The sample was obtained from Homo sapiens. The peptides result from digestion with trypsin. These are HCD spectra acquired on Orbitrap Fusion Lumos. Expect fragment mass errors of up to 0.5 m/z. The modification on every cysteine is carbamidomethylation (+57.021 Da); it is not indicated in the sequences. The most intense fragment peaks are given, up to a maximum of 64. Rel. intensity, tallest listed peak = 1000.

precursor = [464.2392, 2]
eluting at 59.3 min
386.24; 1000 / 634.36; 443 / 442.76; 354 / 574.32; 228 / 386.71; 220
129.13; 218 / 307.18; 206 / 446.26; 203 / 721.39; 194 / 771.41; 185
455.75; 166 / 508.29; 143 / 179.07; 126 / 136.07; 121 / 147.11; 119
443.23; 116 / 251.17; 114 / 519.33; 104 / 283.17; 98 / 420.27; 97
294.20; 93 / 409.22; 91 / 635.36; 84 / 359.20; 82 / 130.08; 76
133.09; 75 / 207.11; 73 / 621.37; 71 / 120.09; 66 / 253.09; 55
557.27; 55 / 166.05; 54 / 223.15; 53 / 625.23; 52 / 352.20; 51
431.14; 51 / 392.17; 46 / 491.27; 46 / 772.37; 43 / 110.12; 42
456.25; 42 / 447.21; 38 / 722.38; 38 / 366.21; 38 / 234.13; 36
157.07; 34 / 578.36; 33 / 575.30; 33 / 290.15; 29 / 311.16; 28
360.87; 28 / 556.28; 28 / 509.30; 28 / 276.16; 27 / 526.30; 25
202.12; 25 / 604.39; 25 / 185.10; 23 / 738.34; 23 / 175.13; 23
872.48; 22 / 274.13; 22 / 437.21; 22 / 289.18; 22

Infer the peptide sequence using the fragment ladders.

The precursor's neutral mass is 926.464 Da, given m/z 464.2392 and charge 2+.

y-ion series, C-terminus onward, starting at 19.018 (water plus a proton):
y1 147.11: +128.09 = K/Q
y2 307.18: +160.07 = C(+57.02)
y3 420.27: +113.09 = L/I
y4 519.33: +99.06 = V
y5 634.36: +115.03 = D
y6 771.41: +137.05 = H
From the final y ion to the whole peptide (MH+): 156.06 = a gap consistent with R, or G + V

b series, read from the N-terminus, starting from a proton (1.007):
b ion 157.07: +156.06 = a gap consistent with R, or G + V
b ion 294.20: +137.13 = H
b ion 409.22: +115.02 = D
b ion 508.29: +99.07 = V
b ion 621.37: +113.08 = L/I
Taking water and the last b ion from MH+ leaves 288.09 = a gap consistent with C(+57.02) + K/Q

Sequence with mass gaps: [156.06]HDVLC(K/Q). L is written for L/I.

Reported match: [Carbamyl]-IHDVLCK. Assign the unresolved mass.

[Carbamyl]-I accounts for the 156.06 gap (calc. 156.090).
Peptide mass: 926.464 Da (calculated).

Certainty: 90%
Matched peaks:
- 110.12: immonium H
- 129.13: a1 or y1-H2O
- 147.11: y1
- 157.07: b1
- 276.16: b2-H2O
- 289.18: y2-H2O
- 290.15: y2-NH3
- 294.20: b2
- 307.18: y2
- 386.24: y6 2+
- 409.22: b3
- 420.27: y3
- 508.29: b4
- 509.30: b4 M+1
- 519.33: y4
- 621.37: b5
- 634.36: y5
- 635.36: y5 M+1
- 771.41: y6
- 772.37: y6 M+1